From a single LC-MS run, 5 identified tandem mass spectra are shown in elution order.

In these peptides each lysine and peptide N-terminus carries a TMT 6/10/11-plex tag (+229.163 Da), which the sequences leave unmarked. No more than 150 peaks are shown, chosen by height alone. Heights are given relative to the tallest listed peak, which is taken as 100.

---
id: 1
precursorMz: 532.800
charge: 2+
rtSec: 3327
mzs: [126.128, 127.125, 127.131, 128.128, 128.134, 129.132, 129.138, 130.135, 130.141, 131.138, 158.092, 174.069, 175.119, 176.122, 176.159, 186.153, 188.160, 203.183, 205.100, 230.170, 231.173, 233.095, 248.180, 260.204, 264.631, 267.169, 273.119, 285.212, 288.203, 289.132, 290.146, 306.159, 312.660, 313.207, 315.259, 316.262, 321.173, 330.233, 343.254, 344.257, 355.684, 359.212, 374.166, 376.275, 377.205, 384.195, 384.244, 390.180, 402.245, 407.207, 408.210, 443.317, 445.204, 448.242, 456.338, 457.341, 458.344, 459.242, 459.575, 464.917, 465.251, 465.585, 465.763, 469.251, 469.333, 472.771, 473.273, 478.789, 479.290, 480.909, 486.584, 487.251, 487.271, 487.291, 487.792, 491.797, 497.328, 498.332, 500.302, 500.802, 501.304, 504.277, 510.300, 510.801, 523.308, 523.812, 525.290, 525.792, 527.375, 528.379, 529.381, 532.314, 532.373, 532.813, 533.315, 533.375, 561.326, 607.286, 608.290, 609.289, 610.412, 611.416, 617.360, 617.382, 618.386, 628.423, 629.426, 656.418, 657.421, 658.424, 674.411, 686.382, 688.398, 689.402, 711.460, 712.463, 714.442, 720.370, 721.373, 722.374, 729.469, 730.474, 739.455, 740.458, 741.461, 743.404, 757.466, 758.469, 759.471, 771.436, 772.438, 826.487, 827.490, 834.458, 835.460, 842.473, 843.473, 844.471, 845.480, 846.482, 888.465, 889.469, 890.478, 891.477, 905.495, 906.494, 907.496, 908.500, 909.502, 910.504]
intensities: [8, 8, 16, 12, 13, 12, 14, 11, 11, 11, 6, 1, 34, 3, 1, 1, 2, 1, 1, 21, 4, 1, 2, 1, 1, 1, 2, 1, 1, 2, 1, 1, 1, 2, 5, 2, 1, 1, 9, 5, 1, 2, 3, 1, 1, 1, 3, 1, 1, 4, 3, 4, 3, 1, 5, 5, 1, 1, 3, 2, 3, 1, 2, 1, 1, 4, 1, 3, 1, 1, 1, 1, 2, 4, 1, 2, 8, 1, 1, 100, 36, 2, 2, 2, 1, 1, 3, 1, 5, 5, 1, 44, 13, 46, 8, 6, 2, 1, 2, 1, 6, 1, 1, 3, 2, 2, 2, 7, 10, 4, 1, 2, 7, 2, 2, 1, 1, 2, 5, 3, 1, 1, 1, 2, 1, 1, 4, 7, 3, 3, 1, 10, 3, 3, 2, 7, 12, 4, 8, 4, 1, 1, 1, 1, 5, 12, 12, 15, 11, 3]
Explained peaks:
  175.12 y1
  290.15 y2
  504.28 y4
  617.36 y5
  688.40 y6
  377.21 b1
  448.24 b2
  561.33 b3
  674.41 b4
  890.48 b6
  158.09 y1-NH3
  273.12 y2-NH3
  374.17 y3-NH3
  487.25 y4-NH3
  384.24 b2-CH4SO
  497.33 b3-CH4SO
  610.41 b4-CH4SO
  711.46 b5-CH4SO
  826.49 b6-CH4SO
  500.80 precursor-CH4SO++
  230.17 cleaved tag
  126.13 reporter ion
  127.13 reporter ion
  127.13 reporter ion
  128.13 reporter ion
  128.13 reporter ion
  129.13 reporter ion
  129.14 reporter ion
  130.14 reporter ion
  130.14 reporter ion
  131.14 reporter ion
  176.12 y1 M+1
  231.17 cleaved tag M+1
  498.33 b3-CH4SO M+1
  501.30 precursor-CH4SO++ M+1
  611.42 b4-CH4SO M+1
  689.40 y6 M+1
  712.46 b5-CH4SO M+1
  827.49 b6-CH4SO M+1
  891.48 b6 M+1
Proposed peptides:
#1 M(ox)AILTDR, probability 90%
Molecular formula: C42[13C]4H82N11[15N]O14S; Matched intensity: 48%; Protein's organism: Drosophila melanogaster; Observed mass: 1063.585 Da; Stretches of unproven order: none

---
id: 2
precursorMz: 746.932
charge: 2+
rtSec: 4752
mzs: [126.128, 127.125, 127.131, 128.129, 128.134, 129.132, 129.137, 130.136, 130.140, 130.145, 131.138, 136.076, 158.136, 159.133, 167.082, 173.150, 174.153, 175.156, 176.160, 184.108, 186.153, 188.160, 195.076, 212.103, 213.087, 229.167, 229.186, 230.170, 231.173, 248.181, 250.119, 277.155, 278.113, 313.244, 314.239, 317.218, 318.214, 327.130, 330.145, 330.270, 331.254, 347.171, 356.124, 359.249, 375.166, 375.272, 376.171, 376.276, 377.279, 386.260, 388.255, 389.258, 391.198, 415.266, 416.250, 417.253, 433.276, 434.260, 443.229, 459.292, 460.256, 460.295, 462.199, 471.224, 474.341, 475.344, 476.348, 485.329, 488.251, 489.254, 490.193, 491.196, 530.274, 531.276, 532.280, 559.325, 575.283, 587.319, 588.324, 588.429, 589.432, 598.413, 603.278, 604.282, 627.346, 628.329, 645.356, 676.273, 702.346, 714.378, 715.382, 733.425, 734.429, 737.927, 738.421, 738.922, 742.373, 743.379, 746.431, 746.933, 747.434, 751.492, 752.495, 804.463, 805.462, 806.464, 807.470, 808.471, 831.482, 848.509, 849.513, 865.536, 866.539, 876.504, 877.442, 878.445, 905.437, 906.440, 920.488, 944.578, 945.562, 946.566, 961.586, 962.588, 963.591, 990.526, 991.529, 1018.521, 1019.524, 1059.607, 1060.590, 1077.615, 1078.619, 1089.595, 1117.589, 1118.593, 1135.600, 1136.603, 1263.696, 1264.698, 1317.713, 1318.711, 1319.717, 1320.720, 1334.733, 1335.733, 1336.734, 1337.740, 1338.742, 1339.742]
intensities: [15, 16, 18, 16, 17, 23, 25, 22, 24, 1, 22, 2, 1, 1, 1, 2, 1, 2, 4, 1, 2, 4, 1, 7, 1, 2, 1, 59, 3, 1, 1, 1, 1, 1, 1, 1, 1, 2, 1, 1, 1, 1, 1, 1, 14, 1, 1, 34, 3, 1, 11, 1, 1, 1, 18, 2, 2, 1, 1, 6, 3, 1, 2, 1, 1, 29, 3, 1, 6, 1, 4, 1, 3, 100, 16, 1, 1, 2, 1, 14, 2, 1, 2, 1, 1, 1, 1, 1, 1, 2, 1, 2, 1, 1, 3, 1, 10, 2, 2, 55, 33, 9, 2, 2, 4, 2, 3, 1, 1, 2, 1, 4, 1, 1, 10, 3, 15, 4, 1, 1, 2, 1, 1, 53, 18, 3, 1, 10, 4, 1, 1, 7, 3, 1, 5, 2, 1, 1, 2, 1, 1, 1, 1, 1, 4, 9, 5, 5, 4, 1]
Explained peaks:
  376.28 y1
  475.34 y2
  588.43 y3
  751.49 y4
  865.54 y5
  433.28 y5++
  962.59 y6
  1077.62 y7
  416.25 b1
  531.28 b2
  628.33 b3
  742.37 b4
  905.44 b5
  1018.52 b6
  1117.59 b7
  359.25 y1-NH3
  848.51 y5-NH3
  945.56 y6-NH3
  1059.61 y7-H2O
  1060.59 y7-NH3
  388.26 a1
  714.38 a4
  877.44 a5
  990.53 a6
  1089.60 a7
  737.93 precursor-H2O++
  738.42 precursor-NH3++
  746.93 precursor++
  184.11 int. PN-CO
  212.10 int. PN
  213.09 int. DP
  250.12 int. NY-CO
  277.16 int. YI
  278.11 int. NY
  327.13 int. DPN
  375.17 int. PNY
  391.20 int. NYI
  488.25 int. PNYI
  490.19 int. DPNY
  587.32 int. PNYIV
  136.08 imm. Y
  230.17 cleaved tag
  126.13 reporter ion
  127.13 reporter ion
  127.13 reporter ion
  128.13 reporter ion
  128.13 reporter ion
  129.13 reporter ion
  129.14 reporter ion
  130.14 reporter ion
  130.14 reporter ion
  130.15 reporter ion
  131.14 reporter ion
  231.17 cleaved tag M+1
  376.17 int. PNY M+1
  377.28 y1 M+1
  389.26 a1 M+1
  417.25 b1 M+1
  476.35 y2 M+1
  489.25 int. PNYI M+1
  491.20 int. DPNY M+1
  532.28 b2 M+1
  588.32 int. PNYIV M+1
  589.43 y3 M+1
  715.38 a4 M+1
  738.92 precursor-NH3++ M+1
  743.38 b4 M+1
  747.43 precursor++ M+1
  752.50 y4 M+1
  849.51 y5-NH3 M+1
  866.54 y5 M+1
  878.45 a5 M+1
  906.44 b5 M+1
  946.57 y6-NH3 M+1
  963.59 y6 M+1
  991.53 a6 M+1
  1019.52 b6 M+1
  1078.62 y7 M+1
  1118.59 b7 M+1
Proposed peptides:
#1 WDPNYIVK, probability 99%
Molecular formula: C66[13C]8H111N13[15N]2O17; Matched intensity: 88%; Protein's organism: Drosophila melanogaster; Observed mass: 1491.849 Da; Stretches of unproven order: none

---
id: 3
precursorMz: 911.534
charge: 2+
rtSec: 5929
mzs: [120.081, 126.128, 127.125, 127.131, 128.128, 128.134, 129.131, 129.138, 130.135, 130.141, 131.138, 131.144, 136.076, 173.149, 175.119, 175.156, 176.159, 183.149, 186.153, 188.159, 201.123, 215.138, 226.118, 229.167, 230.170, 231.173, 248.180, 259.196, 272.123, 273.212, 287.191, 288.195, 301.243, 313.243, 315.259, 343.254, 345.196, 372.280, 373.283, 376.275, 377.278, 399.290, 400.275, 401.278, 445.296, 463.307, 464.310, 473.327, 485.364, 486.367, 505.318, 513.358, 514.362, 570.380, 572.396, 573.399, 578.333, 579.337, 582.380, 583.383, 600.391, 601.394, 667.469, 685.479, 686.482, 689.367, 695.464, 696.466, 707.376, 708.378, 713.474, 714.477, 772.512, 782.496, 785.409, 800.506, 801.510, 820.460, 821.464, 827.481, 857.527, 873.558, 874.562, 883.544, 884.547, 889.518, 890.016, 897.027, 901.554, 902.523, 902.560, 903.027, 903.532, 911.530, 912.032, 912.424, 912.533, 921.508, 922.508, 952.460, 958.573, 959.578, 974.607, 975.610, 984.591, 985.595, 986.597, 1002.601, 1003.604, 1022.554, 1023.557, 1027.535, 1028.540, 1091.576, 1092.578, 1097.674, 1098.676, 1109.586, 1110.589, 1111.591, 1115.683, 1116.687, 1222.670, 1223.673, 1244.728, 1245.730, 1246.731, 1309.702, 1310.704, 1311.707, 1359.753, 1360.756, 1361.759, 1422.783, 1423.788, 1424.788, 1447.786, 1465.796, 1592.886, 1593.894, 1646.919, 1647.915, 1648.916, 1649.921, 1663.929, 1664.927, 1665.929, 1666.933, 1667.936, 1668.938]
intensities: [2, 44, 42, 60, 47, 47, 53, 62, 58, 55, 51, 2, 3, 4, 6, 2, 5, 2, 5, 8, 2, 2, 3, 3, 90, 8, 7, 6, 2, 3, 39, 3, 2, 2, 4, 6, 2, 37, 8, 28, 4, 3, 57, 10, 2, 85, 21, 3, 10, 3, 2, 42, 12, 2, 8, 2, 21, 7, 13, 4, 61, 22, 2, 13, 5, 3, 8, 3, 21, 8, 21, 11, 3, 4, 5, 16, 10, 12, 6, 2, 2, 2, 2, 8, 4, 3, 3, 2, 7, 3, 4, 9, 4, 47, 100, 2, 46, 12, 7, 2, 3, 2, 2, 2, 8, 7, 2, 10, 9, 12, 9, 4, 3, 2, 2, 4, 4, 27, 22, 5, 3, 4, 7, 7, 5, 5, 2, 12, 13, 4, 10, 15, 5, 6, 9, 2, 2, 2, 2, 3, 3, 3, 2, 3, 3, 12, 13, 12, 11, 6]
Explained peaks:
  376.28 y1
  463.31 y2
  578.33 y3
  707.38 y4
  820.46 y5
  921.51 y6
  1022.55 y7
  1109.59 y8
  1222.67 y9
  1309.70 y10
  1422.78 y11
  287.19 b1
  400.28 b2
  513.36 b3
  600.39 b4
  713.47 b5
  800.51 b6
  901.55 b7
  1002.60 b8
  1115.68 b9
  1244.73 b10
  1359.75 b11
  445.30 y2-H2O
  689.37 y4-H2O
  1091.58 y8-H2O
  582.38 b4-H2O
  695.46 b5-H2O
  782.50 b6-H2O
  883.54 b7-H2O
  984.59 b8-H2O
  1097.67 b9-H2O
  259.20 a1
  372.28 a2
  485.36 a3
  572.40 a4
  685.48 a5
  772.51 a6
  873.56 a7
  974.61 a8
  902.52 precursor-H2O++
  911.53 precursor++
  201.12 int. LS
  215.14 int. TI
  230.17 cleaved tag
  126.13 reporter ion
  127.13 reporter ion
  127.13 reporter ion
  128.13 reporter ion
  128.13 reporter ion
  129.13 reporter ion
  129.14 reporter ion
  130.14 reporter ion
  130.14 reporter ion
  131.14 reporter ion
  131.14 reporter ion
  231.17 cleaved tag M+1
  288.20 b1 M+1
  373.28 a2 M+1
  377.28 y1 M+1
  401.28 b2 M+1
  464.31 y2 M+1
  486.37 a3 M+1
  514.36 b3 M+1
  573.40 a4 M+1
  579.34 y3 M+1
  583.38 b4-H2O M+1
  601.39 b4 M+1
  686.48 a5 M+1
  696.47 b5-H2O M+1
  708.38 y4 M+1
  714.48 b5 M+1
  801.51 b6 M+1
  821.46 y5 M+1
  874.56 a7 M+1
  884.55 b7-H2O M+1
  902.56 b7 M+1
  912.03 precursor++ M+1
  912.53 precursor++ M+2
  922.51 y6 M+1
  975.61 a8 M+1
  985.60 b8-H2O M+1
  986.60 b8-H2O M+2
  1003.60 b8 M+1
  1023.56 y7 M+1
  1092.58 y8-H2O M+1
  1098.68 b9-H2O M+1
  1110.59 y8 M+1
  1111.59 y8 M+2
  1116.69 b9 M+1
  1223.67 y9 M+1
  1245.73 b10 M+1
  1246.73 b10 M+2
  1310.70 y10 M+1
  1311.71 y10 M+2
  1360.76 b11 M+1
  1361.76 b11 M+2
  1423.79 y11 M+1
  1424.79 y11 M+2
Proposed peptides:
#1 GILSISTTIEDSK, probability 99%
Molecular formula: C74[13C]8H142N16[15N]2O27; Matched intensity: 90%; Protein's organism: Drosophila melanogaster; Observed mass: 1821.053 Da; Stretches of unproven order: none

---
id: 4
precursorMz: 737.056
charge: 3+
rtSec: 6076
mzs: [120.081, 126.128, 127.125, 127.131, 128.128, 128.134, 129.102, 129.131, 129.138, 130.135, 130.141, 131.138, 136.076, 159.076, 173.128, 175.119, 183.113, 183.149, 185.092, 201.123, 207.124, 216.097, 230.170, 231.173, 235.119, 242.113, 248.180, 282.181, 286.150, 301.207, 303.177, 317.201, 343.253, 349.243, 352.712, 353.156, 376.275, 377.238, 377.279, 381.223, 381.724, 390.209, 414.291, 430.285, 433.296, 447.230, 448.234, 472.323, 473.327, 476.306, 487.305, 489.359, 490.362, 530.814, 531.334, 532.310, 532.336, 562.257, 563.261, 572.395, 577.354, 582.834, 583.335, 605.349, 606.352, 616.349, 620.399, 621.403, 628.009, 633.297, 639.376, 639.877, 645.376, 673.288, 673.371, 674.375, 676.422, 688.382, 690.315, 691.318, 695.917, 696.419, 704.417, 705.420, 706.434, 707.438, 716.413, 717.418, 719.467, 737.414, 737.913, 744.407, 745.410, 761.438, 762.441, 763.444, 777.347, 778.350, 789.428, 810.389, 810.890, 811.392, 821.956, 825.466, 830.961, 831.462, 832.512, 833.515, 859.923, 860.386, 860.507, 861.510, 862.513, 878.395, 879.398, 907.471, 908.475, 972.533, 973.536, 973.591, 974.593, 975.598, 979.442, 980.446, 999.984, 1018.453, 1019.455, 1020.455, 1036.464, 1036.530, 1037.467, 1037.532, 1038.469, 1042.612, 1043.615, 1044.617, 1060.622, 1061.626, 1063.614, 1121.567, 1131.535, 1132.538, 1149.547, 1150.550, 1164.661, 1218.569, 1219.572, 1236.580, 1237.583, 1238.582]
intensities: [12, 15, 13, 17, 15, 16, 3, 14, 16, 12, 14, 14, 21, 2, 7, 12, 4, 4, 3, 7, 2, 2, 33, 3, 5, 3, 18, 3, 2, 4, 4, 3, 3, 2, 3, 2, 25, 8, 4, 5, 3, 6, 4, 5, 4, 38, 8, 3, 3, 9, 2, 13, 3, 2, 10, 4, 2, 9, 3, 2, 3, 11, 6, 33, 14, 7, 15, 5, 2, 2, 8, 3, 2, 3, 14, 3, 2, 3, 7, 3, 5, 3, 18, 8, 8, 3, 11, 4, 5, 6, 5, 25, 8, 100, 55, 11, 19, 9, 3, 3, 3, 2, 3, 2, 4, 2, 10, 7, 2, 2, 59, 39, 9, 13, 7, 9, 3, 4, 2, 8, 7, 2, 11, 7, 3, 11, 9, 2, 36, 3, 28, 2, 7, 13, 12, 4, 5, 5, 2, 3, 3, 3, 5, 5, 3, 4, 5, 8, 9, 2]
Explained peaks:
  175.12 y1
  303.18 y2
  390.21 y3
  447.23 y4
  562.26 y5
  690.32 y6
  777.35 y7
  878.40 y8
  979.44 y9
  1036.46 y10
  1149.55 y11
  1236.58 y12
  377.24 b1
  476.31 b2
  605.35 b3
  704.42 b4
  761.44 b5
  860.51 b6
  973.59 b7
  1060.62 b8
  286.15 y2-NH3
  673.29 y6-NH3
  860.39 y8-H2O
  1018.45 y10-H2O
  1131.54 y11-H2O
  1218.57 y12-H2O
  1042.61 b8-H2O
  349.24 a1
  577.35 a3
  676.42 a4
  832.51 a6
  159.08 int. GT
  173.13 int. IS-CO
  183.11 int. IS-H2O
  201.12 int. IS
  216.10 int. SQ
  120.08 imm. F
  230.17 cleaved tag
  126.13 reporter ion
  127.13 reporter ion
  127.13 reporter ion
  128.13 reporter ion
  128.13 reporter ion
  129.13 reporter ion
  129.14 reporter ion
  130.14 reporter ion
  130.14 reporter ion
  131.14 reporter ion
  231.17 cleaved tag M+1
  448.23 y4 M+1
  563.26 y5 M+1
  606.35 b3 M+1
  691.32 y6 M+1
  705.42 b4 M+1
  762.44 b5 M+1
  763.44 b5 M+2
  778.35 y7 M+1
  833.52 a6 M+1
  861.51 b6 M+1
  862.51 b6 M+2
  879.40 y8 M+1
  974.59 b7 M+1
  975.60 b7 M+2
  980.45 y9 M+1
  1019.46 y10-H2O M+1
  1020.46 y10-H2O M+2
  1037.47 y10 M+1
  1038.47 y10 M+2
  1043.62 b8-H2O M+1
  1044.62 b8-H2O M+2
  1061.63 b8 M+1
  1132.54 y11-H2O M+1
  1150.55 y11 M+1
  1219.57 y12-H2O M+1
  1237.58 y12 M+1
  1238.58 y12 M+2
Proposed peptides:
#1 FVEVGVISLGTTSQDGSQR, probability 99%
Molecular formula: C92[13C]4H158N25[15N]O33; Matched intensity: 71%; Protein's organism: Drosophila melanogaster; Observed mass: 2208.146 Da; Stretches of unproven order: none

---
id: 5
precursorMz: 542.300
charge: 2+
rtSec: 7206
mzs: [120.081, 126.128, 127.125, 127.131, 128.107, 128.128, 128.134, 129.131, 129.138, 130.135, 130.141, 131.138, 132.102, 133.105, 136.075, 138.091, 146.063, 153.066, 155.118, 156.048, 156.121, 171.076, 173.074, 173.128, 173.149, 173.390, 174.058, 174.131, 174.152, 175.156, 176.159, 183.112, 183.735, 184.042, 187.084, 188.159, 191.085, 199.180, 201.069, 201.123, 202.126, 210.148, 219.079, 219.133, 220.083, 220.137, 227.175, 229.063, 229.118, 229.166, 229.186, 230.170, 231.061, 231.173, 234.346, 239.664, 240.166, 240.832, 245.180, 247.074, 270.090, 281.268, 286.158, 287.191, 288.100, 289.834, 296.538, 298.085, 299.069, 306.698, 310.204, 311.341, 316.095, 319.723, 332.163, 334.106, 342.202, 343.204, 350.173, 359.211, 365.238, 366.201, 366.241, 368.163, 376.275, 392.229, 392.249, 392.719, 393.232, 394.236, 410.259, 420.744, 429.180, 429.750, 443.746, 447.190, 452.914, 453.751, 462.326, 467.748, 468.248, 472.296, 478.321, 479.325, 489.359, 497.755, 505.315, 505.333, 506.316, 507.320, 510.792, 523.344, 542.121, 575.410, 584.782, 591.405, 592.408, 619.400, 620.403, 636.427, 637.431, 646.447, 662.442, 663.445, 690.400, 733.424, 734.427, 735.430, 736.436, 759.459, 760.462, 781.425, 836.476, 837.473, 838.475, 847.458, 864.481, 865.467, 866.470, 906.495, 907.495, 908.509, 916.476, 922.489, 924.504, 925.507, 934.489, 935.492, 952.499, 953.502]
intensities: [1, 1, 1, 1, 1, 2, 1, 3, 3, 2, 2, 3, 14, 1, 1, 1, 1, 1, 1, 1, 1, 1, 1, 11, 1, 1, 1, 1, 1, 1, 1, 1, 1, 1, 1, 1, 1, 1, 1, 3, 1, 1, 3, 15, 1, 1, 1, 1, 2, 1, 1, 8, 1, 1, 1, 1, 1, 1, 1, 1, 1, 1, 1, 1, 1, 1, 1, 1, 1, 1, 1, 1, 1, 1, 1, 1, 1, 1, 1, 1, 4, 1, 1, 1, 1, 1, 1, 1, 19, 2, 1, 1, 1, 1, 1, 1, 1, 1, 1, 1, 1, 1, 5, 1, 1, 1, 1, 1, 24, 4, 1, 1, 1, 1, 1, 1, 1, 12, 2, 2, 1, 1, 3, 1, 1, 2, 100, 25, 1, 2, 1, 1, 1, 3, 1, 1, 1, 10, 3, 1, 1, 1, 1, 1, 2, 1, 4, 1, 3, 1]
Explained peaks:
  132.10 y1
  219.13 y2
  350.17 y3
  393.23 b1
  506.32 b2
  619.40 b3
  734.43 b4
  865.47 b5
  952.50 b6
  201.12 y2-H2O
  332.16 y3-H2O
  447.19 y4-H2O
  847.46 b5-H2O
  934.49 b6-H2O
  365.24 a1
  478.32 a2
  591.41 a3
  837.47 a5
  924.50 a6
  191.09 int. MS-CO
  199.18 int. IL-CO
  201.07 int. MS-H2O
  219.08 int. MS
  227.18 int. IL
  229.12 int. LD
  247.07 int. DM
  316.10 int. DMS-H2O
  334.11 int. DMS
  342.20 int. ILD
  136.08 imm. Y
  230.17 cleaved tag
  126.13 reporter ion
  127.13 reporter ion
  127.13 reporter ion
  128.13 reporter ion
  128.13 reporter ion
  129.13 reporter ion
  129.14 reporter ion
  130.14 reporter ion
  130.14 reporter ion
  131.14 reporter ion
  133.11 y1 M+1
  202.13 y2-H2O M+1
  220.08 int. MS M+1
  220.14 y2 M+1
  231.17 cleaved tag M+1
  343.20 int. ILD M+1
  366.24 a1 M+1
  394.24 b1 M+1
  479.33 a2 M+1
  507.32 b2 M+1
  592.41 a3 M+1
  620.40 b3 M+1
  735.43 b4 M+1
  736.44 b4 M+2
  838.48 a5 M+1
  866.47 b5 M+1
  925.51 a6 M+1
  935.49 b6-H2O M+1
  953.50 b6 M+1
Proposed peptides:
#1 YILDMSI, probability 99%
Molecular formula: C47[13C]4H83N8[15N]O14S; Matched intensity: 89%; Protein's organism: Drosophila melanogaster; Observed mass: 1082.585 Da; Stretches of unproven order: none

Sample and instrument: The sample derives from Drosophila melanogaster. The digesting enzyme was trypsin. Run on Orbitrap Fusion, fragmented with HCD.